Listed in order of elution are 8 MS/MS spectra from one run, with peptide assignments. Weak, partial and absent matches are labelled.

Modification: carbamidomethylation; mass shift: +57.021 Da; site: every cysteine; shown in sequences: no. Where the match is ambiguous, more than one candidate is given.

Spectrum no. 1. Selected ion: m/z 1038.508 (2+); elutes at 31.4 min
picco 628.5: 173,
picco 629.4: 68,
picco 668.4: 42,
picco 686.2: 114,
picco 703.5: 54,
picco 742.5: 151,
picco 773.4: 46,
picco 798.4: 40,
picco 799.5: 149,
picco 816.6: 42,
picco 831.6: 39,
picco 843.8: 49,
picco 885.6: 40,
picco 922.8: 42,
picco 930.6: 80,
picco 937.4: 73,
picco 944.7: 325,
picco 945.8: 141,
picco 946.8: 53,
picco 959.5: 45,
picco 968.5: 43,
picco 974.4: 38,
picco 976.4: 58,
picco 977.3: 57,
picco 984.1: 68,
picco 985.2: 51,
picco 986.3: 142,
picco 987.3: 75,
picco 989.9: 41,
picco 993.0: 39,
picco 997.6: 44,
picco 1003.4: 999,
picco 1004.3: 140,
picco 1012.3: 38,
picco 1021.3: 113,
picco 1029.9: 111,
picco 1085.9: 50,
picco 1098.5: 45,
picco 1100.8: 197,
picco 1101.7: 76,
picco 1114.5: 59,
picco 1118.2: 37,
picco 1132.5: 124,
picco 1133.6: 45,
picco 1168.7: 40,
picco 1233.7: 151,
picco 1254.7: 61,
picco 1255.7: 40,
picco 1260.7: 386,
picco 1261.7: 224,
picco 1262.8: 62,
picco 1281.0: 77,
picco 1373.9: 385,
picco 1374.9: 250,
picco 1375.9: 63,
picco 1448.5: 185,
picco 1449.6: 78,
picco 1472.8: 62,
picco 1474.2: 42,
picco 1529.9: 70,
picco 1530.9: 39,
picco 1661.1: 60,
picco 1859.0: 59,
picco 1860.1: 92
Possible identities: {"NAN[Deamidated]DMGVICGVTTNPSLIAK": "65%", "N[Deamidated]ANDMGVICGVTTNPSLIAK": "30%"}
What each peak is, taking the likeliest candidate: y12 (1260.7) | y13 (1373.9) | y9 (944.7) | y13 isotope (1374.9) | y12 isotope (1261.7) | y11 (1100.8) | y6 (628.5) | y7 (742.5) | b12 (1233.7) | b8-NH3 (799.5) | y9 isotope (945.8) | b11 (1132.5) | b7-NH3 (686.2) | prec-H2O++ (1029.9) | y11 isotope (1101.7) | y15 (1529.9) | y6 isotope (629.4) | y16 (1661.1) | b11-H2O (1114.5) | b18 (1859.0) | b9 (976.4) | b7 (703.5) | b9-NH3 (959.5) | b11 isotope (1133.6) | b8 (816.6) | b8-H2O (798.4) | y15 isotope (1530.9)

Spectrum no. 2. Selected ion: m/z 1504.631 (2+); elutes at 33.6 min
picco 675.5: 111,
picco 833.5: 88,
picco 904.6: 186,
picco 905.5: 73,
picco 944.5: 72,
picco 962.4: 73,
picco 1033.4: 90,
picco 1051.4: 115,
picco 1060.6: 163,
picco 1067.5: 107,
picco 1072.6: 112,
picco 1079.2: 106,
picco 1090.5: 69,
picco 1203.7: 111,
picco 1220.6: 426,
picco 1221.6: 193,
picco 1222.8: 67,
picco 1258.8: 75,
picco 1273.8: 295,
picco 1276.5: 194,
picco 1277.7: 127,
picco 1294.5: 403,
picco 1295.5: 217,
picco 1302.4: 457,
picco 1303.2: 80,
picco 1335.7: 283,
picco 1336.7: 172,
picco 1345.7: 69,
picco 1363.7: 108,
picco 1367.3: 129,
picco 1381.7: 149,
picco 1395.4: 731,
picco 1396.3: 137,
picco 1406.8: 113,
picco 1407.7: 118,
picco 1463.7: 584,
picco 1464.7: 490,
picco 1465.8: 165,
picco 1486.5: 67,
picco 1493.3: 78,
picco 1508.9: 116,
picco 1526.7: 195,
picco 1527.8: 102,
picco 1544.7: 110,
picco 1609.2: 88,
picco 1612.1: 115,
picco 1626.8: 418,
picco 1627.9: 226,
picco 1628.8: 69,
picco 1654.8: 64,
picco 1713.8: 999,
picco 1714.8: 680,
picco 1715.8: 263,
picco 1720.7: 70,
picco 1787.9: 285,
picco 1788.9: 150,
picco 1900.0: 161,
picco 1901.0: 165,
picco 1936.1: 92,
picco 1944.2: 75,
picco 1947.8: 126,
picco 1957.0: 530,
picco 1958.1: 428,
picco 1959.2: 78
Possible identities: {"SMGEGPEYEAGWSYGADCGVNDLAAICK as its M+1 isotope": "99%"}
Backbone bonds with an ion: 15 of 27 | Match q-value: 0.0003
What each peak is: y16 (1713.8) | y26++ (1395.4) | y16 isotope (1714.8) | y14 (1463.7) | y18 (1957.0) | y14 isotope (1464.7) | y24++ (1302.4) | y18 isotope (1958.1) | y11 (1220.6) | y15 (1626.8) | b12 (1294.5) | y23++ (1273.8) | y12 (1335.7) | y15 isotope (1627.9) | b12 isotope (1295.5) | b12-H2O (1276.5) | y11 isotope (1221.6) | y8 (904.6) | y12 isotope (1336.7) | y17 isotope (1901.0) | y10 (1060.6) | y17 (1900.0) | b13 (1381.7) | b12-H2O isotope (1277.7) | b18 (1947.8) | y13 isotope (1407.7) | b10 (1051.4) | y13 (1406.8) | y6 (675.5) | y11-NH3 (1203.7) | b14 (1544.7) | y20++ (1079.2) | b10-H2O (1033.4) | y8 isotope (905.5) | b9-H2O (962.4) | b11-H2O (1090.5) | b16-H2O (1654.8)

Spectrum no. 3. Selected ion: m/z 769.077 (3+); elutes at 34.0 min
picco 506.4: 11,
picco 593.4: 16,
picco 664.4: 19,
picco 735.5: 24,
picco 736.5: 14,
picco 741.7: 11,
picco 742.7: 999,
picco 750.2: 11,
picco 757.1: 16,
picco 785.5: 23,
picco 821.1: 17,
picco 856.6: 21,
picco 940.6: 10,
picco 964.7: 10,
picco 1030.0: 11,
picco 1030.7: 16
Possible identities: {"LVVIMGGSQGAGSINNAAASFIAR as its M+1 isotope": "90%"}
Backbone bonds with an ion: 2 of 23 | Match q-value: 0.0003
What each peak is: y7 (735.5) | b17++ (785.5) | b19++ (856.6) | y7 isotope (736.5)

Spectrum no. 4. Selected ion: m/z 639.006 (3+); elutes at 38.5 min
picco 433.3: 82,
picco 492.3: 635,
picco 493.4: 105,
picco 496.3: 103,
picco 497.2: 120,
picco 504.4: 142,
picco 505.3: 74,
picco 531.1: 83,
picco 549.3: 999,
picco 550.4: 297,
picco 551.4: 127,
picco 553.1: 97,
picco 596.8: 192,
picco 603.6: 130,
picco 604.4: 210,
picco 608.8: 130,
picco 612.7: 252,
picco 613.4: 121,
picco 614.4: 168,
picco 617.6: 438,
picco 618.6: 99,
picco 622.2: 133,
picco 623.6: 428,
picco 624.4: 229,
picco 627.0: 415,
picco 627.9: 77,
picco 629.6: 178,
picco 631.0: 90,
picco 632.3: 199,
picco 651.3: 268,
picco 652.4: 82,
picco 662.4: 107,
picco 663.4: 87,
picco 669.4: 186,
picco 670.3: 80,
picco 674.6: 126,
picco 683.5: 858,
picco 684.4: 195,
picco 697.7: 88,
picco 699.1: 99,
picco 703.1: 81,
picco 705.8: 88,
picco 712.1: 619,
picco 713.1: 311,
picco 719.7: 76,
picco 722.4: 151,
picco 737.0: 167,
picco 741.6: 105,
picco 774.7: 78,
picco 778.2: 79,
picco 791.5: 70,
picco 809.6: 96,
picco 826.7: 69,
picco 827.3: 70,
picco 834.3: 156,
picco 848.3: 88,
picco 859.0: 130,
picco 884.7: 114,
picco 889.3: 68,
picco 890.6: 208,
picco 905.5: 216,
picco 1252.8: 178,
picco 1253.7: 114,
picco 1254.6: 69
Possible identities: {"YGLVAFASSLDQIGPFTK as its M+1 isotope": "99%"}
Backbone bonds with an ion: 9 of 17 | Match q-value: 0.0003
What each peak is: y5 (549.3) | b13++ (683.5) | y4 (492.3) | b14++ (712.1) | y12-H2O++ (623.6) | b12++ (627.0) | y5 isotope (550.4) | b6 (651.3) | y8 (905.5) | y12++ (632.3) | y11++ (596.8) | b12 (1252.8) | b7 (722.4) | b5 (504.4) | b12 isotope (1253.7) | b17++ (884.7) | y6 (662.4) | y14++ (741.6) | y4 isotope (493.4) | b10-H2O++ (496.3) | y13++ (705.8) | b6 isotope (652.4) | b4 (433.3) | b14-H2O++ (703.1)

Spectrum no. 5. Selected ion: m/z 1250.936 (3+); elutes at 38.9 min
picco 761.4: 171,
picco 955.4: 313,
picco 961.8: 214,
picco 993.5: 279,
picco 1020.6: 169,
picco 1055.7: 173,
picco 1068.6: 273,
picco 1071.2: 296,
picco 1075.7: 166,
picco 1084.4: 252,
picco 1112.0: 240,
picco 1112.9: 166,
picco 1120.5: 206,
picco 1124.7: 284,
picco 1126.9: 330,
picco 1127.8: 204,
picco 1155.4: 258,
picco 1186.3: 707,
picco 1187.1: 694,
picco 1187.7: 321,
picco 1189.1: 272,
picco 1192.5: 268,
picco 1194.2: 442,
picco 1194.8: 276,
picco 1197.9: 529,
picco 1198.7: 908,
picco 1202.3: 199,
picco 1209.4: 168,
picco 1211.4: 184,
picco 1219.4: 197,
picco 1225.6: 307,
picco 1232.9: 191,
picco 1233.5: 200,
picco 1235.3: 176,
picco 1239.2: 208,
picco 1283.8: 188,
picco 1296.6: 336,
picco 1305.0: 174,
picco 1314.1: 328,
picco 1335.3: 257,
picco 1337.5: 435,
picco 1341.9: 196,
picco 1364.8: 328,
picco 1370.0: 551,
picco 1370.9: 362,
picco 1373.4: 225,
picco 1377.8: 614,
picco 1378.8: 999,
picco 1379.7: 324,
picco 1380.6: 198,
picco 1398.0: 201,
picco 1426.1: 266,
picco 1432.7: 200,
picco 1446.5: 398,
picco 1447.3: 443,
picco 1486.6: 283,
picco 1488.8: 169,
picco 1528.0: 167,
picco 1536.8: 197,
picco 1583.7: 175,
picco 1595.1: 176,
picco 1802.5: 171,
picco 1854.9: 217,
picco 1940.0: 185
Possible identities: {"RVEDTLNAIDGVSN[Deamidated]VQVSLEDAQATMDVTDTVTDK": "25%", "RVEDTLNAIDGVSNVQVSLEDAQATMDVTDTVTDK as its M+1 isotope": "15%", "RVEDTLNAIDGVSNVQ[Deamidated]VSLEDAQATMDVTDTVTDK": "15%", "RVEDTLNAIDGVSNVQVSLEDAQ[Deamidated]ATMDVTDTVTDK": "15%"}
What each peak is, taking the likeliest candidate: y26++ (1370.0) | y12 (1296.6) | b25++ (1314.1) | y11 (1225.6) | b20++ (1071.2) | y10 (1124.7) | b28++ (1486.6) | y9 (993.5) | y20++ (1084.4) | b12 (1283.8) | y18 (1940.0) | b30++ (1595.1) | y7-H2O (761.4)

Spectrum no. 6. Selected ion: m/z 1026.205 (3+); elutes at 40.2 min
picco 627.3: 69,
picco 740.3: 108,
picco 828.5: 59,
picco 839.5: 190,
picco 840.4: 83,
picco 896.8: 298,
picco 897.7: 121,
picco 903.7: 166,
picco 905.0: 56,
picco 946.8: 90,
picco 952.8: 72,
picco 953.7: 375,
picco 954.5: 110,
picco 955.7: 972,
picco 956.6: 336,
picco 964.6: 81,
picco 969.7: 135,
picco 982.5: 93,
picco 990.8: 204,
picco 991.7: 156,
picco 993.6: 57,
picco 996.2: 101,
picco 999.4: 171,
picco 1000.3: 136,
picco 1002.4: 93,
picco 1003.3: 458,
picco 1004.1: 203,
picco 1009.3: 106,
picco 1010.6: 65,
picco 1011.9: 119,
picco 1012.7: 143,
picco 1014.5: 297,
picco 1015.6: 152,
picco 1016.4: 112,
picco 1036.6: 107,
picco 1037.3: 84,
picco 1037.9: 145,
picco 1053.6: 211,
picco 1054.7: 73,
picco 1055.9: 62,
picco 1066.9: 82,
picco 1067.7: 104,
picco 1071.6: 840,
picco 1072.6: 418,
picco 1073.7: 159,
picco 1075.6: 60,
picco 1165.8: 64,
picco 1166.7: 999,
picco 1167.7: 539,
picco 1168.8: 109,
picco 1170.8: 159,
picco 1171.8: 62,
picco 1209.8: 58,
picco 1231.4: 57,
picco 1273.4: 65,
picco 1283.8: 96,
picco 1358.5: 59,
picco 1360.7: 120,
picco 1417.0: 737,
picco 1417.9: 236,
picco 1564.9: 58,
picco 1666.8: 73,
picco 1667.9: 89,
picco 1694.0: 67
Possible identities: {"VAVLQGDVAEALPDWEVIVGPTEAMQIPK as its M+1 isotope": "85%"}
Backbone bonds with an ion: 10 of 28
What each peak is: b12 (1166.7) | y17++ (955.7) | y10 (1071.6) | b27++ (1417.0) | b12 isotope (1167.7) | b19++ (1003.3) | y10 isotope (1072.6) | b18++ (953.7) | y9 (1014.5) | b11 (1053.6) | y11 (1170.8) | y9 isotope (1015.6) | y18++ (1011.9) | b11-NH3 (1036.6) | y12 (1283.8) | b10 (982.5) | b10-H2O (964.6) | b11 isotope (1054.7) | b16 (1694.0) | y11 isotope (1171.8) | b15 (1564.9)

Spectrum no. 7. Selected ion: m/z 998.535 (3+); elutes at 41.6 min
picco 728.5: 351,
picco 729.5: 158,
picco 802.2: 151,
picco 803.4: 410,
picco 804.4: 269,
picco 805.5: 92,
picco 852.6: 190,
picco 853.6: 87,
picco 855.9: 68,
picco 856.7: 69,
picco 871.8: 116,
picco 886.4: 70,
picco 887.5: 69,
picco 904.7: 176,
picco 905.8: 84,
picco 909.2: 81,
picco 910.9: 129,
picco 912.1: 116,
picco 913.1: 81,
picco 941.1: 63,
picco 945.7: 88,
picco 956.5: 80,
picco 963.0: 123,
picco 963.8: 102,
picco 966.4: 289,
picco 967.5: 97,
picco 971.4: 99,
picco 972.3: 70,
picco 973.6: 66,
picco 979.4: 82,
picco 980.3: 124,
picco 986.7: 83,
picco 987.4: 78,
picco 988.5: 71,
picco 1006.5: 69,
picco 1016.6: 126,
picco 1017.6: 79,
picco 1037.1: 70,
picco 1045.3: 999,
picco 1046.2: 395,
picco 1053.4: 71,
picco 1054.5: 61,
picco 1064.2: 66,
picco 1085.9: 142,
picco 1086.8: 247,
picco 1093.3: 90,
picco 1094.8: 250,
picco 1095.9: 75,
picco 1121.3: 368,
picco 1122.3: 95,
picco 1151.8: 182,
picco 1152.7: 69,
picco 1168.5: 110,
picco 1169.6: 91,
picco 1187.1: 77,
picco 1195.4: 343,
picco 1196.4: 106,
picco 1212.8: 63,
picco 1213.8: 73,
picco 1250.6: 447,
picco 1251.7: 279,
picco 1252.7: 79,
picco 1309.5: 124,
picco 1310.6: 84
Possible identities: {"YVLDLSNVTGNITPASIILTGISMEDKK as its M+1 isotope": "90%"}
Backbone bonds with an ion: 10 of 27 | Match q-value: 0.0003
What each peak is: y20++ (1045.3) | y10 (1121.3) | y23++ (1195.4) | y18++ (966.4) | y21++ (1094.8) | y16++ (852.6) | y22++ (1151.8) | b8 (904.7) | y15++ (802.2) | y25++ (1309.5) | y10 isotope (1122.3) | b8 isotope (905.8) | y17++ (909.2) | b8-H2O (886.4)

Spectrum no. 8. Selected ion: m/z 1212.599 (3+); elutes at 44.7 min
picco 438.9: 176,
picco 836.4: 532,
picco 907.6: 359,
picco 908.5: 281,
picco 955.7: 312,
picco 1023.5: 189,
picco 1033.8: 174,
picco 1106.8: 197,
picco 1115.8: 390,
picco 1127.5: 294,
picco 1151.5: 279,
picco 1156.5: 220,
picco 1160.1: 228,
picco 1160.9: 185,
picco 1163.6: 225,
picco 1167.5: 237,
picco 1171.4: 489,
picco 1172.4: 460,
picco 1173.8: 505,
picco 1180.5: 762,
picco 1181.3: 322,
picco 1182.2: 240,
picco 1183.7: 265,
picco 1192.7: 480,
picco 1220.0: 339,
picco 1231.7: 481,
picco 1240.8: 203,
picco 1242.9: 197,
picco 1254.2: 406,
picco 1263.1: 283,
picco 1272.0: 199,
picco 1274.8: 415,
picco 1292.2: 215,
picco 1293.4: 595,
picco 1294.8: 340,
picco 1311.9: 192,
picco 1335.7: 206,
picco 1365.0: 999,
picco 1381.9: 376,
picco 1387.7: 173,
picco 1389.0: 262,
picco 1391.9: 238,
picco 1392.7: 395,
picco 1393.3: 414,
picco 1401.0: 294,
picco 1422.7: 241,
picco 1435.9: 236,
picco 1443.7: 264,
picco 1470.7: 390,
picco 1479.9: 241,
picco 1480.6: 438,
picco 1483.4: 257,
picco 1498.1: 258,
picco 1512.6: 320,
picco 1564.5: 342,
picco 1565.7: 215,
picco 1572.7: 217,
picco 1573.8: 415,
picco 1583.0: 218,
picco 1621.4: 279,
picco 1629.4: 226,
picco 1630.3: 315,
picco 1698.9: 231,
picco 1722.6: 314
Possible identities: {"GQAHIQSSFNN[Deamidated]TIVTITDTAGNALSWASAGELGFR": "20%", "GQAHIQSSFN[Deamidated]NTIVTITDTAGNALSWASAGELGFR": "20%", "GQAHIQSSFNNTIVTITDTAGN[Deamidated]ALSWASAGELGFR": "15%", "GQAHIQSSFNNTIVTITDTAGNALSWASAGELGFR as its M+1 isotope": "10%"}
What each peak is, taking the likeliest candidate: b26++ or y13 (1365.0) | y11 (1180.5) | y12 (1293.4) | y8 (836.4) | b29-H2O++ or a14 (1470.7) | b17++ or y9 (907.6) | y11 isotope (1181.3) | b22-H2O++ or y32+++ (1127.5) | b27++ (1401.0) | b25-H2O++ (1263.1) | b29++ (1479.9) | b27-H2O++ (1391.9) | b11-H2O (1167.5) | b32++ (1629.4) | b31++ (1572.7) | b25++ (1272.0)

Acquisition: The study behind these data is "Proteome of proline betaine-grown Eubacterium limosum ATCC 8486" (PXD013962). The origin of the sample is Eubacterium limosum. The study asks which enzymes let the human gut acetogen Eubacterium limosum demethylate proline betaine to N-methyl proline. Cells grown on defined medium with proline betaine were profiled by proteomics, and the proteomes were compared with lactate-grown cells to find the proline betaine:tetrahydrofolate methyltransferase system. Proteins were proteolysed with trypsin. Acquisition was done on Orbitrap Fusion. MS2 resolution: low (0.5 m/z tolerance).